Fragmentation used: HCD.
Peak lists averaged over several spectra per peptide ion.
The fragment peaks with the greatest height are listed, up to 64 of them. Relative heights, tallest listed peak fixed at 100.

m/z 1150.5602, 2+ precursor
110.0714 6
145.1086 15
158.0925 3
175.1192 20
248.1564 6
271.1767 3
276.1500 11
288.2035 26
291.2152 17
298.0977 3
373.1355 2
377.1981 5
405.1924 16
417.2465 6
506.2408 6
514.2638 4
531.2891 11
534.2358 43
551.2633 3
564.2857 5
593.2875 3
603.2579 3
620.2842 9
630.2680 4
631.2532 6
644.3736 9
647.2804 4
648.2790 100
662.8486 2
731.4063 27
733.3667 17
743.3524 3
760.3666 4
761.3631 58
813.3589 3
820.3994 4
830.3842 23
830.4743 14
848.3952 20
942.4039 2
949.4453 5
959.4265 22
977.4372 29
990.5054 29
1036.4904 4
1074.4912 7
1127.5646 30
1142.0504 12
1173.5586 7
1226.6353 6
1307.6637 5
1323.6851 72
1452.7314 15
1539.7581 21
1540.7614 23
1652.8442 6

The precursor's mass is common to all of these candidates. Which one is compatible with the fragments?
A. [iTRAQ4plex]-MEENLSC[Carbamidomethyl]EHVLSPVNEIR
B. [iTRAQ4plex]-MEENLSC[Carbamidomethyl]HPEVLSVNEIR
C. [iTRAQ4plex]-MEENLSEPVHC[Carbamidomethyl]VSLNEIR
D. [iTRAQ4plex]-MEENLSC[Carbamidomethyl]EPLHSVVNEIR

Select C ([iTRAQ4plex]-MEENLSEPVHC[Carbamidomethyl]VSLNEIR). b and y ions with a match: 14 for A, 15 for B, 24 for C and 14 for D.

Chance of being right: 0.99
Fragment ions:
110.07	imm(H)
145.11	whole tag
158.09	y1-NH3
175.12	y1
248.16	a1
271.18	y2-NH3
276.15	b1
288.20	y2
298.10	int(HC[Carbamidomethyl])
373.14	int(EEN)
377.20	a2
405.19	b2
417.25	y3
506.24	a3
514.26	y4-NH3
531.29	y4
534.24	b3
564.29	y9(2+)
593.29	int(PVHC[Carbamidomethyl]V)
620.28	a4
630.27	b4-H2O
631.25	b4-NH3
644.37	y5
648.28	b4
731.41	y6
733.37	a5
743.35	b5-H2O
761.36	b5
820.40	a6
830.38	b6-H2O
830.47	y7
848.40	b6
949.45	a7
959.43	b7-H2O
977.44	b7
990.51	y8
1074.49	b8
1127.56	y9
1142.05	precursor-NH3(2+)
1173.56	b9
1226.64	y10
1323.69	y11
1452.73	y12
1539.76	y13
1540.76	y13 iso1
1652.84	y14